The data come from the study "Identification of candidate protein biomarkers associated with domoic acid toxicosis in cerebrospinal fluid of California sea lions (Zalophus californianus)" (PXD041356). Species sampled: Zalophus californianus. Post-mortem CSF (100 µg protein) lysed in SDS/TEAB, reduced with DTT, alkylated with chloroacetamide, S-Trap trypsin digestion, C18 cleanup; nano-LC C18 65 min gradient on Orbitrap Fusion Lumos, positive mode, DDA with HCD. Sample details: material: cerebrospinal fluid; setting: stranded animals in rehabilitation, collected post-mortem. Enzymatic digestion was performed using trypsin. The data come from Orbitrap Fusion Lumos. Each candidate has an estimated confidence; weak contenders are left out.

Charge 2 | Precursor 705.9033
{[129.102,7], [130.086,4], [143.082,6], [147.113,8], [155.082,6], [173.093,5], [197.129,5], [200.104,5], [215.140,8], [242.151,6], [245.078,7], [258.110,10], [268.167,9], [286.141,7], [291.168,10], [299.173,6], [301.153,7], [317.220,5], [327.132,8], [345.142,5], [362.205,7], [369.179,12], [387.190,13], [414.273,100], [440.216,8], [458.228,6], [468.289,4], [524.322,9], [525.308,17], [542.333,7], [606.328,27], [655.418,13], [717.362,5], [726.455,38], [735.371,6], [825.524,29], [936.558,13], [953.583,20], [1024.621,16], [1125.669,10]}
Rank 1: GDITAQVALQPGLK - 0.99
Calculated mass: 1409.7878 Da
Precursor error: +3.0 ppm
Cleavages seen: 10 of 13
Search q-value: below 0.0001
Protein match: Superoxide dismutase (SOD2, A0A6J2DQV0)
Organism: Zalophus californianus
Neutral mass: 1409.792 Da
Residues whose order the peaks leave open: G1-I3, G12-L13
Assigned peaks: [(129.102, "y1-18"), (130.086, "y1-17"), (147.113, "y1"), (155.082, "int(PG)"), (173.093, "int(TA)"), (197.129, "int(IT-18)"), (200.104, "int(AQ)"), (215.140, "int(IT)"), (242.151, "int(LQ)"), (268.167, "int(PGL)"), (286.141, "b3"), (299.173, "int(AQV)"), (301.153, "int(TAQ)"), (317.220, "y3"), (369.179, "b4-18"), (387.190, "b4"), (414.273, "y4"), (440.216, "b5-18"), (458.228, "b5"), (525.308, "y5-17"), (542.333, "y5"), (655.418, "y6"), (726.455, "y7"), (825.524, "y8"), (936.558, "y9-17"), (953.583, "y9"), (1024.621, "y10"), (1125.669, "y11")]